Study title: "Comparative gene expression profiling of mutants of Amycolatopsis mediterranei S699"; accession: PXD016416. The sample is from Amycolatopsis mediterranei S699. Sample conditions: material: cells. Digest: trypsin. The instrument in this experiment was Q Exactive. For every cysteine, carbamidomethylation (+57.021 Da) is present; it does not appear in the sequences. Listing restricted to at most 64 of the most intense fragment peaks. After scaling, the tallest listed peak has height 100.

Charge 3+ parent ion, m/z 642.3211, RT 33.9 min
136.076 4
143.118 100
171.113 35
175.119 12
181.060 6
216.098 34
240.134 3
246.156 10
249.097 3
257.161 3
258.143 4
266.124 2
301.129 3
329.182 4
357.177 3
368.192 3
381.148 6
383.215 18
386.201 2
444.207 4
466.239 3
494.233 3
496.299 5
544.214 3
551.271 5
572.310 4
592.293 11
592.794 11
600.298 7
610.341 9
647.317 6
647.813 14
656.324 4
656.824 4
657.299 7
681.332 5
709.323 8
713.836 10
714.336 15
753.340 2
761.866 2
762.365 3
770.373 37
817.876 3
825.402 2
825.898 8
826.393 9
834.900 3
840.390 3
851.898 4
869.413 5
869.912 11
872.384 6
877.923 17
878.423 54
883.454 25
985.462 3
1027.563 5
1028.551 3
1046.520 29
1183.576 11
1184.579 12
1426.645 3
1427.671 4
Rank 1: AVSQIDQHYICNIHAR - 99%
Modifications: only the fixed ones | Formula: C82H129N27O25S | Calculated mass: 1923.9374 Da | Share of listed intensity explained: 78% | Source protein: Methyltransferase (RAM_16485, A0A9R0NWE2) | Neutral mass: 1923.941 Da | Order taken from the database: A1-V2
Peak identities: 143.12 = a2 | 770.37 = y6 | 171.11 = b2 | 216.10 = internal SQ | 1046.52 = y8 | 883.45 = y7 | 383.22 = y3 | 877.92 = y14^2 | 714.34 = y11^2 isotope | 647.81 = y10-17^2 | 175.12 = y1 | 1184.58 = y9 isotope | 592.79 = y9^2 isotope | 869.91 = y14-17^2 isotope | 592.29 = y9^2 | 1183.58 = y9 | 713.84 = y11^2 | 246.16 = y2 | 826.39 = y13-17^2 isotope | 610.34 = y5 | 825.90 = y13-17^2 | 381.15 = internal DQH | 869.41 = y14-17^2 | 496.30 = y4 | 329.18 = internal SQI | 136.08 = imm Y | 656.82 = y10^2 isotope | 656.32 = y10^2 | 258.14 = b3 | 444.21 = internal SQID | 762.37 = y12-17^2 isotope | 544.21 = internal DQHY | 368.19 = b4-18 | 301.13 = internal HY | 240.13 = b3-18 | 357.18 = internal QID | 494.23 = internal IDQH | 825.40 = y13-18^2 | 761.87 = y12-17^2 | 386.20 = b4 | 266.12 = internal QH | 753.34 = y6-17